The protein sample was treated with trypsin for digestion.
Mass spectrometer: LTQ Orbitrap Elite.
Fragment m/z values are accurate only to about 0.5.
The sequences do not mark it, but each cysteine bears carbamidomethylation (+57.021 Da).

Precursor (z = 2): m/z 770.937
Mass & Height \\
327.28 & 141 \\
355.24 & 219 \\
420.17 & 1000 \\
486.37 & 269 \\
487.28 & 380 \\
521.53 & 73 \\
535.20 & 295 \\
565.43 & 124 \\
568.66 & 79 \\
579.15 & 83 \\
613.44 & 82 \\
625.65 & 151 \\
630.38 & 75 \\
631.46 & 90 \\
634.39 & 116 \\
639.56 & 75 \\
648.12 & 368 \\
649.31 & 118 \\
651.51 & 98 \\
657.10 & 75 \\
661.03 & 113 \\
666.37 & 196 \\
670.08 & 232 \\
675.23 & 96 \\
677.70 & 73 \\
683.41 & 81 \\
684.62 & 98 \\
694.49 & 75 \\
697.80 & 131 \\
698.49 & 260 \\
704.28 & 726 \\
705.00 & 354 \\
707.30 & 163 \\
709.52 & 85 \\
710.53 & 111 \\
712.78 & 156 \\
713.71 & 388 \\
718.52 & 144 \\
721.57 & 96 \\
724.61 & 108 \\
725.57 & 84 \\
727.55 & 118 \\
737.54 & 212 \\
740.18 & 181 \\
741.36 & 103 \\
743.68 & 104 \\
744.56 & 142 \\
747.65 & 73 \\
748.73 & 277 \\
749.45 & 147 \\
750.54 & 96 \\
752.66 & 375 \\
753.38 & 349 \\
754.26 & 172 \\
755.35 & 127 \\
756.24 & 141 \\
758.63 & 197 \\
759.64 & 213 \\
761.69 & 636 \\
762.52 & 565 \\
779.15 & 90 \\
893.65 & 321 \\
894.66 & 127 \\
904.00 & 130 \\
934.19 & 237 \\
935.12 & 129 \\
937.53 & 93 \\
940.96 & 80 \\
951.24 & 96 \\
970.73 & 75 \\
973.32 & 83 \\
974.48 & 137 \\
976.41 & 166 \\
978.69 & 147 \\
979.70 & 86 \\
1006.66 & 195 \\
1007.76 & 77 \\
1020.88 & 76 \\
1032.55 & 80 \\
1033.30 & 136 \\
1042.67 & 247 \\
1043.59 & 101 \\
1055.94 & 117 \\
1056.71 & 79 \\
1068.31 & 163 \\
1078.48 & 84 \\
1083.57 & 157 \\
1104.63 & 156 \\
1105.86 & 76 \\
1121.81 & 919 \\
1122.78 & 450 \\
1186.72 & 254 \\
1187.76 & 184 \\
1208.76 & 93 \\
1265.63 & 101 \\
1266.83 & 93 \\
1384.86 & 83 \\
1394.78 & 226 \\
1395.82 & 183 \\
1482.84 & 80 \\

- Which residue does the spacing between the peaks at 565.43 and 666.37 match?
  gap=100.94; residue=threonine (T); residue mass=101.05

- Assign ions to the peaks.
  420.17 = y4, 535.20 = y5 +D, 648.12 = y6 +L, 976.41 = y9 +TVQ, 1186.72 = y11 +PL, 1384.86 = y13 +VV, 355.24 = b3 +RVV, 565.43 = b5 +PL, 666.37 = b6 +T, 893.65 = b8 +VQ, 1006.66 = b9 +L, 1121.81 = b10 +D, 1208.76 = b11 +S, 1265.63 = b12 +G, 1394.78 = b13 +E, 630.38 = y6-18, 747.65 = b7-18, 1104.63 = b10-17, 327.28 = a3, 761.69 = precursor-18^2, 894.66 = b8 isotope, 1007.76 = b9 isotope, 1122.78 = b10 isotope, 1187.76 = y11 isotope, 1266.83 = b12 isotope, 1395.82 = b13 isotope

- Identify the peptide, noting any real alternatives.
  RVVPLTVQLDSGEK, probability 99%

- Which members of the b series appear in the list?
  b3, b5, b6, b8, b9, b10, b11, b12 and b13.